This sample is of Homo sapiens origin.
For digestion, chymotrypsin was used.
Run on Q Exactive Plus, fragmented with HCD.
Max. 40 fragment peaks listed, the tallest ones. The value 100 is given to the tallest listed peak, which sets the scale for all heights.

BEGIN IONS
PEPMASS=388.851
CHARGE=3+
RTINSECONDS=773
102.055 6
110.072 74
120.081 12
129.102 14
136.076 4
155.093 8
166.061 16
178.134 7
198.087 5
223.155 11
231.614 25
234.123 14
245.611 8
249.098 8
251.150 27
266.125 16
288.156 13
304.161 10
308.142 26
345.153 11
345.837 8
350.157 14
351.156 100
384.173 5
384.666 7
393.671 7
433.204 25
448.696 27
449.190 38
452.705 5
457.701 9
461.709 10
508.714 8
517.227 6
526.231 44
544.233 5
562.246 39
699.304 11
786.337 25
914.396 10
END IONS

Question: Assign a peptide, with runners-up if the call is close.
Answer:
* LHQSHEERE (confidence 99%)

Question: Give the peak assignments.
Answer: y2+ at 304.161 | y3+ at 433.204 | y4+ at 562.246 | y5+ at 699.304 | y5++ at 350.157 | y6+ at 786.337 | y6++ at 393.671 | y7+ at 914.396 | y7++ at 457.701 | y8++ at 526.231 | y8+++ at 351.156 | b2+ at 251.150 | y4-H2O+ at 544.233 | y6-H2O++ at 384.666 | y7-H2O++ at 448.696 | y7-NH3++ at 449.190 | y8-H2O++ at 517.227 | a2+ at 223.155 | internal HQ at 266.125 | immonium E at 102.055 | immonium H at 110.072